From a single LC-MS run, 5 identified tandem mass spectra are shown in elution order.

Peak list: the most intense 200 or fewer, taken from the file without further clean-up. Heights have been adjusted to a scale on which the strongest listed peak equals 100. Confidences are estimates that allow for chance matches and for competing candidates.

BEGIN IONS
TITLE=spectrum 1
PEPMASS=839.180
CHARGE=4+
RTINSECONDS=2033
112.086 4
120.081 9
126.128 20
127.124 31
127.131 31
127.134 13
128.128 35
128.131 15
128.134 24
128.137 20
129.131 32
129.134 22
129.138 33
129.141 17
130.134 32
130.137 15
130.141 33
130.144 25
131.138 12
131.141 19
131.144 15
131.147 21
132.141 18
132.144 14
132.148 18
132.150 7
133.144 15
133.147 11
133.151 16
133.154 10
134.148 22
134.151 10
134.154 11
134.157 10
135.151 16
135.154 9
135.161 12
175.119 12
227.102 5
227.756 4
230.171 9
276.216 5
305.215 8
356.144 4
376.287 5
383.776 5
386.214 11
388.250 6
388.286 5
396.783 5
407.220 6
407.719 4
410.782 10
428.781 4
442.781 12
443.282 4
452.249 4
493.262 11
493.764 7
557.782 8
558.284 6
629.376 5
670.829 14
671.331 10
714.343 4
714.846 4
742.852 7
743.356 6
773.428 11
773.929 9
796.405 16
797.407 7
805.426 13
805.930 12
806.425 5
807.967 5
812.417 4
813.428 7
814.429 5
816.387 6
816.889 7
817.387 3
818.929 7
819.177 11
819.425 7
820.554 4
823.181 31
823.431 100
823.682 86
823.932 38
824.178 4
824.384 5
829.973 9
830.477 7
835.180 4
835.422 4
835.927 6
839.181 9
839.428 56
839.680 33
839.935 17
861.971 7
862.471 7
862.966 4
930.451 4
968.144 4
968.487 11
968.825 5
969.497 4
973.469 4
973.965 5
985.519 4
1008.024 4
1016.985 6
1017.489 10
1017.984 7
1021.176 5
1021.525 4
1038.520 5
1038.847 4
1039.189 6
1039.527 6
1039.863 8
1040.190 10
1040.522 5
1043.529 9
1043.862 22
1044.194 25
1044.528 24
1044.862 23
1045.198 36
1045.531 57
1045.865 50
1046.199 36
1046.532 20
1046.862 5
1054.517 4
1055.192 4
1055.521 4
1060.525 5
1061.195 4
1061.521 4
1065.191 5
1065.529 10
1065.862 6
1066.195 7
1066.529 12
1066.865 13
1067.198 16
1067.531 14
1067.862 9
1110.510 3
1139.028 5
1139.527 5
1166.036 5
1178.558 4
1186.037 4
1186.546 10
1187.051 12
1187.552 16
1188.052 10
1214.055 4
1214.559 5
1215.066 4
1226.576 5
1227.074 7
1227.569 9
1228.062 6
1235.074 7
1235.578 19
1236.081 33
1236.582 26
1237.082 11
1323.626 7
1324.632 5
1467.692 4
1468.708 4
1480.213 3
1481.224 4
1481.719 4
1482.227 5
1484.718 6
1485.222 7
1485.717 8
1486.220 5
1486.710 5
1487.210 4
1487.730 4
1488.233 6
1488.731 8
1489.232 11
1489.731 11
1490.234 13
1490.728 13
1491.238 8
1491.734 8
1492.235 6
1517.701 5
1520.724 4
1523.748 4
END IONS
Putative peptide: [TMTpro]-M[Oxidation]K[TMTpro]PPGGESSNLFGSPEEATPSSRPNR
ID confidence: secure
Other possibilities: none close
Matched intensity: 58%
Protein: Jupiter microtubule associated homolog 2 (JPT2, Q9H910)
Residues: 17-42
Peptide ends: one end was not made by the enzyme
Peak identities: 112.086 imm(R-NH3), 120.081 imm(F), 126.128 reporter, 127.124 reporter, 127.131 reporter, 127.134 reporter, 128.128 reporter, 128.131 reporter, 128.134 reporter, 128.137 reporter, 129.131 reporter, 129.134 reporter, 129.138 reporter, 129.141 reporter, 130.134 reporter, 130.137 reporter, 130.141 reporter, 130.144 reporter, 131.138 reporter, 131.141 reporter, 131.144 reporter, 131.147 reporter, 132.141 reporter, 132.144 reporter, 132.148 reporter, 132.150 reporter, 133.144 reporter, 133.147 reporter, 133.151 reporter, 133.154 reporter, 134.148 reporter, 134.151 reporter, 134.154 reporter, 134.157 reporter, 135.151 reporter, 135.154 reporter, 135.161 reporter, 175.119 y(1), 305.215 whole tag, 356.144 internal PEE, 386.214 y(3), 407.220 y(7)(2+), 407.719 y(7)(2+)+i, 442.781 b(2)(2+), 443.282 b(2)(2+)+i, 452.249 b(1), 493.262 y(9)(2+), 493.764 y(9)(2+)+i, 557.782 y(10)(2+), 558.284 y(10)(2+)+i, 670.829 y(12)(2+), 671.331 y(12)(2+)+i, 714.343 y(13)(2+), 714.846 y(13)(2+)+i, 742.852 y(14)(2+), 743.356 y(14)(2+)+i, 796.405 y(7)-NH3, 797.407 y(7)-NH3+i, 805.426 b(10)(2+), 805.930 b(10)(2+)+i, 806.425 b(10)(2+)+2i, 813.428 y(7), 814.429 y(7)+i, 816.387 y(15)(2+), 816.889 y(15)(2+)+i, 817.387 y(15)(2+)+2i, 820.554 b(2)-CH4SO, 823.181 p-CH4SO(4+), 823.431 p-CH4SO(4+)+i, 823.682 p-CH4SO(4+)+2i, 823.932 p-CH4SO(4+)+3i, 839.181 p(4+), 861.971 b(11)(2+), 862.471 b(11)(2+)+i, 862.966 b(11)(2+)+2i, 968.144 y(25)(3+), 968.487 y(9)-NH3, 969.497 y(9)-NH3+i, 973.469 y(18)(2+), 973.965 y(18)(2+)+i, 985.519 y(9), 1016.985 y(19)(2+), 1017.489 y(19)(2+)+i, 1017.984 y(19)(2+)+2i, 1060.525 b(25)(3+), 1178.558 y(23)-NH3(2+), 1226.576 y(11)-NH3, 1235.578 y(24)(2+), 1236.081 y(24)(2+)+i, 1236.582 y(24)(2+)+2i, 1237.082 y(24)(2+)+3i, 1323.626 y(12)-NH3, 1324.632 y(12)-NH3+i, 1467.692 y(14)-NH3, 1484.718 y(14), 1485.717 y(14)+i, 1486.710 y(14)+2i

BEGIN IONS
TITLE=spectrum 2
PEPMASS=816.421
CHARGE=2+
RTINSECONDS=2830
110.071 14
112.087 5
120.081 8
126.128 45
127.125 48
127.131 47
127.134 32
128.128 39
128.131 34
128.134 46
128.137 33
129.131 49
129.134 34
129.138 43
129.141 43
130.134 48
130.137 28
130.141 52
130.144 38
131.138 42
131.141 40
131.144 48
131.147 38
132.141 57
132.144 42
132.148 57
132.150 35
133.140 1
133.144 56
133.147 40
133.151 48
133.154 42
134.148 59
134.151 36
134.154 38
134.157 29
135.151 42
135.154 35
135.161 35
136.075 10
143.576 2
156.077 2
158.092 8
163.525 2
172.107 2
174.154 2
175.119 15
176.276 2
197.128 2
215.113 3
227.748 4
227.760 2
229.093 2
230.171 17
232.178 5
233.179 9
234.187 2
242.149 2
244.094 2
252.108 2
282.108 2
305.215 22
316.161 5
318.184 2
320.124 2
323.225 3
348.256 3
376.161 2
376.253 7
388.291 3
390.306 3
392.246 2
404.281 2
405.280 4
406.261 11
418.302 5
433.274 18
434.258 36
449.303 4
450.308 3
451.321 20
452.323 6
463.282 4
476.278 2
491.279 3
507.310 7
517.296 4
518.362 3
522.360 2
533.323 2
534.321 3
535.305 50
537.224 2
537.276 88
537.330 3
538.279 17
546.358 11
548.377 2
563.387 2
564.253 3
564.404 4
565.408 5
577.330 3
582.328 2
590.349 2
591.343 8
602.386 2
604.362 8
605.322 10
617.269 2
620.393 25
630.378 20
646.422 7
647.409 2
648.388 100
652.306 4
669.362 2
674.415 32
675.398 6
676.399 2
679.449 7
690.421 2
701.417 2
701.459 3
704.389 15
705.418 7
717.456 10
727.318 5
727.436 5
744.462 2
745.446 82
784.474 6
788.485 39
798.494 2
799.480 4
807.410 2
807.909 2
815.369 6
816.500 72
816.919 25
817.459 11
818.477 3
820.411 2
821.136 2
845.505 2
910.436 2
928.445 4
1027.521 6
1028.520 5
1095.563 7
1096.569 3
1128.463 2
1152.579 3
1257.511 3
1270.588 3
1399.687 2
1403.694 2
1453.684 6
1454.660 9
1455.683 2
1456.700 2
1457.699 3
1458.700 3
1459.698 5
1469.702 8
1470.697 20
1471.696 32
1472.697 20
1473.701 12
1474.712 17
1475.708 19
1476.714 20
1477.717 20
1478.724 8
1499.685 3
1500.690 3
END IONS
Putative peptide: [TMTpro]-GNEVLYN[Deamidated]GFTGR
ID confidence: secure
Other possibilities: none close
Matched intensity: 62%
Protein: DNA-directed RNA polymerase II subunit RPB2 (POLR2B, P30876)
Residues: 1024-1035
Peak identities: 112.087 imm(R-NH3), 120.081 imm(F), 126.128 reporter, 127.125 reporter, 127.131 reporter, 127.134 reporter, 128.128 reporter, 128.131 reporter, 128.134 reporter, 128.137 reporter, 129.131 reporter, 129.134 reporter, 129.138 reporter, 129.141 reporter, 130.134 reporter, 130.137 reporter, 130.141 reporter, 130.144 reporter, 131.138 reporter, 131.141 reporter, 131.144 reporter, 131.147 reporter, 132.141 reporter, 132.144 reporter, 132.148 reporter, 132.150 reporter, 133.140 reporter, 133.144 reporter, 133.147 reporter, 133.151 reporter, 133.154 reporter, 134.148 reporter, 134.151 reporter, 134.154 reporter, 134.157 reporter, 135.151 reporter, 135.154 reporter, 135.161 reporter, 136.075 imm(Y), 158.092 y(1)-NH3, 175.119 y(1), 215.113 y(2)-NH3, 305.215 whole tag, 316.161 y(3)-NH3, 476.278 b(2), 537.276 y(5), 538.279 y(5)+i, 577.330 a(3), 605.322 b(3), 652.306 y(6), 676.399 a(4), 704.389 b(4), 807.410 p-H2O(2+), 807.909 p-NH3(2+), 910.436 y(8)-H2O, 928.445 y(8), 1027.521 y(9), 1028.520 y(9)+i, 1095.563 b(7), 1096.569 b(7)+i, 1152.579 b(8)

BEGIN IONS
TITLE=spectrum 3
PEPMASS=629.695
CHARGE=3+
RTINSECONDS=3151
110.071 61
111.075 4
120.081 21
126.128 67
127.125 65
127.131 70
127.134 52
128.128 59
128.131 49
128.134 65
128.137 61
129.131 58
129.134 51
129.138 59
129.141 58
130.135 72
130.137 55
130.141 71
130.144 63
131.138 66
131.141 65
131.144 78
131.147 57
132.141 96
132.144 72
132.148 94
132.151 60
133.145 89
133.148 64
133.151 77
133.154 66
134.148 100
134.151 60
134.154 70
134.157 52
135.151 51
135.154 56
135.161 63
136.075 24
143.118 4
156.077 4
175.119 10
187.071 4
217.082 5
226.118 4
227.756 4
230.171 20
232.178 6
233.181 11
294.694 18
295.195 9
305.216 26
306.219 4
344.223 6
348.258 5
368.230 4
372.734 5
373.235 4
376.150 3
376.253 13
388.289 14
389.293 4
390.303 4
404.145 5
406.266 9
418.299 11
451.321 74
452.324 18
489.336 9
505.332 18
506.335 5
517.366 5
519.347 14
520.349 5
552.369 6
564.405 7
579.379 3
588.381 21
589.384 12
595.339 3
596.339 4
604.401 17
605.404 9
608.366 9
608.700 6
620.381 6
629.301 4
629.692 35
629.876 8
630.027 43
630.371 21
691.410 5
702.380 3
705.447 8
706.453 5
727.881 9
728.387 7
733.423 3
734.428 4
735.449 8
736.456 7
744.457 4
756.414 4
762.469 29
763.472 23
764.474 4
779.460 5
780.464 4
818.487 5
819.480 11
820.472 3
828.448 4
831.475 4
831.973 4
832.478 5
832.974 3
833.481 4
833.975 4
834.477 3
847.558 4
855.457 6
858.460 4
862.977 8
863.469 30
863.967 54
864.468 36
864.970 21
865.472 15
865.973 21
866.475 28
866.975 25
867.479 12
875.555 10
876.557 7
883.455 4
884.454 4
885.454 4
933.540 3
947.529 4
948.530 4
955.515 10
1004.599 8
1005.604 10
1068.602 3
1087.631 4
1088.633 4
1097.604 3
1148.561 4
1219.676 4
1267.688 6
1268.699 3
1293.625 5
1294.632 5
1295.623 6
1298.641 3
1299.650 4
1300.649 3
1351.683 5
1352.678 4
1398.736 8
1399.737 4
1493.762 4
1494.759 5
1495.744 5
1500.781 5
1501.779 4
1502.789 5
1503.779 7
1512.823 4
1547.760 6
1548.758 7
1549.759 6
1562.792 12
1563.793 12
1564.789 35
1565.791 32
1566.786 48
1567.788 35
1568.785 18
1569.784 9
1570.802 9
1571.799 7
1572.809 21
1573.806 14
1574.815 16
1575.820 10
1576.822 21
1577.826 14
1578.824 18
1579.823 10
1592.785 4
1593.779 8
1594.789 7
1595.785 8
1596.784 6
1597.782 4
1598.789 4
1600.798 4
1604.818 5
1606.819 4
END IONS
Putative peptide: [TMTpro]-TVVTGIEM[Oxidation]FHK[TMTpro] at M+1
ID confidence: probable
Other possibilities: none close
Matched intensity: 69%
Peak identities: 110.071 imm(H), 111.075 imm(H)+i, 120.081 imm(F), 126.128 reporter, 127.125 reporter, 127.131 reporter, 127.134 reporter, 128.128 reporter, 128.131 reporter, 128.134 reporter, 128.137 reporter, 129.131 reporter, 129.134 reporter, 129.138 reporter, 129.141 reporter, 130.135 reporter, 130.137 reporter, 130.141 reporter, 130.144 reporter, 131.138 reporter, 131.141 reporter, 131.144 reporter, 131.147 reporter, 132.141 reporter, 132.144 reporter, 132.148 reporter, 132.151 reporter, 133.145 reporter, 133.148 reporter, 133.151 reporter, 133.154 reporter, 134.148 reporter, 134.151 reporter, 134.154 reporter, 134.157 reporter, 135.151 reporter, 135.154 reporter, 135.161 reporter, 294.694 y(2)(2+), 295.195 y(2)(2+)+i, 305.216 whole tag, 306.219 whole tag+i, 368.230 y(3)(2+), 406.266 b(1), 451.321 y(1), 452.324 y(1)+i, 505.332 b(2), 506.335 b(2)+i, 588.381 y(2), 589.384 y(2)+i, 604.401 b(3), 605.404 b(3)+i, 705.447 b(4), 706.453 b(4)+i, 735.449 y(3), 736.456 y(3)+i, 744.457 b(5)-H2O, 762.469 b(5), 763.472 b(5)+i, 764.474 b(5)+2i, 818.487 y(4)-CH4SO, 847.558 a(6), 875.555 b(6), 876.557 b(6)+i, 947.529 y(5)-CH4SO, 948.530 y(5)-CH4SO+i, 1004.599 b(7), 1005.604 b(7)+i, 1087.631 b(8)-CH4SO, 1088.633 b(8)-CH4SO+i

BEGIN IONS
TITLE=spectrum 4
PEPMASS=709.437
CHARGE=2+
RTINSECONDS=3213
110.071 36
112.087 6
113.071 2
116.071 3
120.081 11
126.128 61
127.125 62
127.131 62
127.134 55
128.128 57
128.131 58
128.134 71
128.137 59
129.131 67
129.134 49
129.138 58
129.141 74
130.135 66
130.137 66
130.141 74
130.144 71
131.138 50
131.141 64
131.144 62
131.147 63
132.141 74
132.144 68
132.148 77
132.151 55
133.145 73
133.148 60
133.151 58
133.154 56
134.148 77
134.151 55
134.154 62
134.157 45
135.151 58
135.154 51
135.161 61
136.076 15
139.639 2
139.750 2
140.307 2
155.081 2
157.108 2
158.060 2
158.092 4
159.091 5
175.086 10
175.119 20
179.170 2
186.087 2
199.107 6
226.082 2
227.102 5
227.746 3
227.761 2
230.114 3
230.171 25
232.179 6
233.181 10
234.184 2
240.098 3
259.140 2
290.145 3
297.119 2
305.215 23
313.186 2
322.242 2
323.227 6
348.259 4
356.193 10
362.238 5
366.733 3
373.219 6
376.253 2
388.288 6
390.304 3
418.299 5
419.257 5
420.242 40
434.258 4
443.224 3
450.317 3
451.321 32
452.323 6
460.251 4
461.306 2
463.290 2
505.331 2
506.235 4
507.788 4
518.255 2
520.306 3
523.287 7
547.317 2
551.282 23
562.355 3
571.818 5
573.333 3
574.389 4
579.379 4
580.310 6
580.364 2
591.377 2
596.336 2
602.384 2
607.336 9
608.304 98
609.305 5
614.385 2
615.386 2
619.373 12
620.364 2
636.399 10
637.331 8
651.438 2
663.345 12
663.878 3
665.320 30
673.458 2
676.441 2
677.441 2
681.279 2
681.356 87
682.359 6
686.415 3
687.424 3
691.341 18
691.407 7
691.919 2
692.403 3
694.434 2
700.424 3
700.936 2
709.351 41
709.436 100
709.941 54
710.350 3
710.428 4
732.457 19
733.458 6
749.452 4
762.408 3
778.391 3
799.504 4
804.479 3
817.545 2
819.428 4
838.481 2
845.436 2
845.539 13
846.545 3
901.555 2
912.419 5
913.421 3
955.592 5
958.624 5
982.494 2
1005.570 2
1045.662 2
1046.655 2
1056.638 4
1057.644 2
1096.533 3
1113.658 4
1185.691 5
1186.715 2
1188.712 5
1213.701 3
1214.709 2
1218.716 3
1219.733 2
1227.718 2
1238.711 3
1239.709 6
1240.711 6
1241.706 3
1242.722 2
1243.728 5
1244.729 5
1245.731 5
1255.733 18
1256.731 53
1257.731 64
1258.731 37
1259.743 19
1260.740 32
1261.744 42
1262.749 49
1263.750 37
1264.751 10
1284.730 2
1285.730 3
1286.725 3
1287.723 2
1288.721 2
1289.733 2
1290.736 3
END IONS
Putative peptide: [TMTpro]-GTGVLILSPTR
ID confidence: probable
Other possibilities: none close
Matched intensity: 67%
Protein: ATP-dependent RNA helicase DDX18 (DDX18, Q9NVP1)
Residues: 251-261
Peptide ends: one end was not made by the enzyme
Peak identities: 112.087 imm(R-NH3), 126.128 reporter, 127.125 reporter, 127.131 reporter, 127.134 reporter, 128.128 reporter, 128.131 reporter, 128.134 reporter, 128.137 reporter, 129.131 reporter, 129.134 reporter, 129.138 reporter, 129.141 reporter, 130.135 reporter, 130.137 reporter, 130.141 reporter, 130.144 reporter, 131.138 reporter, 131.141 reporter, 131.144 reporter, 131.147 reporter, 132.141 reporter, 132.144 reporter, 132.148 reporter, 132.151 reporter, 133.145 reporter, 133.148 reporter, 133.151 reporter, 133.154 reporter, 134.148 reporter, 134.151 reporter, 134.154 reporter, 134.157 reporter, 135.151 reporter, 135.154 reporter, 135.161 reporter, 157.108 y(1)-H2O, 158.092 y(1)-NH3, 175.119 y(1), 259.140 y(2)-NH3, 305.215 whole tag, 356.193 y(3)-NH3, 362.238 b(1), 373.219 y(3), 443.224 y(4)-NH3, 460.251 y(4), 520.306 b(3), 573.333 y(5), 591.377 a(4), 619.373 b(4), 686.415 y(6), 709.436 p(2+), 709.941 p(2+)+i, 732.457 b(5), 733.458 b(5)+i, 799.504 y(7), 817.545 a(6), 845.539 b(6), 846.545 b(6)+i, 955.592 y(9), 958.624 b(7), 1045.662 b(8), 1056.638 y(10), 1057.644 y(10)+i

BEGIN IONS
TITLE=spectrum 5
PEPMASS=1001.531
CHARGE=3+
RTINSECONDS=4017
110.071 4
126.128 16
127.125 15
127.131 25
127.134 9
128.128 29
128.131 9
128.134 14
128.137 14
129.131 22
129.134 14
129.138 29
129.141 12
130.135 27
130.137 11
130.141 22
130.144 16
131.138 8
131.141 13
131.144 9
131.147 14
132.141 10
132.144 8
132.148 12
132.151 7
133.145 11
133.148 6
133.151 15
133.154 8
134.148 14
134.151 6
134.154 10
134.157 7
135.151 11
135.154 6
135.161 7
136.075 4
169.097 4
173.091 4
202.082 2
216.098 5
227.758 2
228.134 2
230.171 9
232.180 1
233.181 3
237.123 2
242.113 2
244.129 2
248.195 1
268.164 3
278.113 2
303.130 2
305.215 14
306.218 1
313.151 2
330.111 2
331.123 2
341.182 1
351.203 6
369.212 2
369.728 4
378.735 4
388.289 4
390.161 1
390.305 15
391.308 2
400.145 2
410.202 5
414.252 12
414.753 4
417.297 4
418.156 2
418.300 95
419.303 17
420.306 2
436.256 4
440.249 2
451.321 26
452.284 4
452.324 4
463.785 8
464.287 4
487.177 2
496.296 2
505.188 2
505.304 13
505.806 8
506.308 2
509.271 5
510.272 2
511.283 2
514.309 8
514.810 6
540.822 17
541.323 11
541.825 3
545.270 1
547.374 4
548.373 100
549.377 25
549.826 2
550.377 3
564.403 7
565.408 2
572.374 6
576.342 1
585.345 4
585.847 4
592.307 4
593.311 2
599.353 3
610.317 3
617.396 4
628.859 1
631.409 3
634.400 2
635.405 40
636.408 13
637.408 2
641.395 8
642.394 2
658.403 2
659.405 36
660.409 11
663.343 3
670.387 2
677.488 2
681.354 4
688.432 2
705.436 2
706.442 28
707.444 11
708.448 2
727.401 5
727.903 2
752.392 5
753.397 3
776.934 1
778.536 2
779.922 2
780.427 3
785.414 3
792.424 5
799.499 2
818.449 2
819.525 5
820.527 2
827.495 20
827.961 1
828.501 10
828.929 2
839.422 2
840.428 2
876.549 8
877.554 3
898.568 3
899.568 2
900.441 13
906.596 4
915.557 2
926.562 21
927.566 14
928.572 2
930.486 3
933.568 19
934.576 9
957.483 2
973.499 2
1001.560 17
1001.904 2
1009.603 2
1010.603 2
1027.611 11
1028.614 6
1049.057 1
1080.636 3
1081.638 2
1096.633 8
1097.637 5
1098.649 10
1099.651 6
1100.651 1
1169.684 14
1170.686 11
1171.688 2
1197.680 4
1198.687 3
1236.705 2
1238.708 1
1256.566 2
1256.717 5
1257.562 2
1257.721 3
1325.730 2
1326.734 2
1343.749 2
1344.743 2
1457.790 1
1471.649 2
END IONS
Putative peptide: [TMTpro]-IPGSPAVTAASSNTDMTYGGLASPK[TMTpro] at M+1
ID confidence: probable
Other possibilities: none close
Matched intensity: 80%
Protein: E3 ubiquitin-protein ligase MYCBP2 (MYCBP2, O75592)
Residues: 2331-2355
Peak identities: 126.128 reporter, 127.125 reporter, 127.131 reporter, 127.134 reporter, 128.128 reporter, 128.131 reporter, 128.134 reporter, 128.137 reporter, 129.131 reporter, 129.134 reporter, 129.138 reporter, 129.141 reporter, 130.135 reporter, 130.137 reporter, 130.141 reporter, 130.144 reporter, 131.138 reporter, 131.141 reporter, 131.144 reporter, 131.147 reporter, 132.141 reporter, 132.144 reporter, 132.148 reporter, 132.151 reporter, 133.145 reporter, 133.148 reporter, 133.151 reporter, 133.154 reporter, 134.148 reporter, 134.151 reporter, 134.154 reporter, 134.157 reporter, 135.151 reporter, 135.154 reporter, 135.161 reporter, 136.075 imm(Y), 169.097 internal PA, 173.091 internal TA, 202.082 internal SN, 216.098 internal NT, 228.134 internal GGL, 242.113 internal PGS, 244.129 internal TAA, 268.164 internal PAV, 278.113 internal YGG, 303.130 internal SNT, 305.215 whole tag, 306.218 whole tag+i, 313.151 internal GSPA, 331.123 internal NTD, 369.212 internal PAVT, 390.161 internal SSNT, 390.305 a(1), 391.308 a(1)+i, 410.202 internal PGSPA, 418.156 internal SNTD, 418.300 b(1), 419.303 b(1)+i, 420.306 b(1)+2i, 440.249 internal PAVTA, 451.321 y(1), 452.324 y(1)+i, 509.271 internal PGSPAV, 510.272 internal PGSPAV+i, 548.373 y(2), 549.377 y(2)+i, 550.377 y(2)+2i, 572.374 b(3), 617.396 y(3)-H2O, 631.409 a(4), 635.405 y(3), 636.408 y(3)+i, 637.408 y(3)+2i, 641.395 b(4)-H2O, 642.394 b(4)-H2O+i, 659.405 b(4), 660.409 b(4)+i, 688.432 y(4)-H2O, 706.442 y(4), 707.444 y(4)+i, 708.448 y(4)+2i, 799.499 a(6), 819.525 y(5), 820.527 y(5)+i, 827.495 b(6), 828.501 b(6)+i, 876.549 y(6), 877.554 y(6)+i, 898.568 a(7), 899.568 a(7)+i, 915.557 y(7)-H2O, 926.562 b(7), 927.566 b(7)+i, 928.572 b(7)+2i, 933.568 y(7), 934.576 y(7)+i, 1009.603 b(8)-H2O, 1010.603 b(8)-H2O+i, 1027.611 b(8), 1028.614 b(8)+i, 1080.636 b(9)-H2O, 1081.638 b(9)-H2O+i, 1096.633 y(8), 1097.637 y(8)+i, 1098.649 b(9), 1099.651 b(9)+i, 1100.651 b(9)+2i, 1169.684 b(10), 1170.686 b(10)+i, 1171.688 b(10)+2i, 1197.680 y(9), 1198.687 y(9)+i, 1238.708 b(11)-H2O, 1256.717 b(11), 1257.721 b(11)+i, 1325.730 b(12)-H2O, 1326.734 b(12)-H2O+i, 1343.749 b(12), 1344.743 b(12)+i, 1457.790 b(13)

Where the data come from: Sample from Homo sapiens. The sample: material: cells. Digestion enzyme: trypsin. Fragmentation by HCD.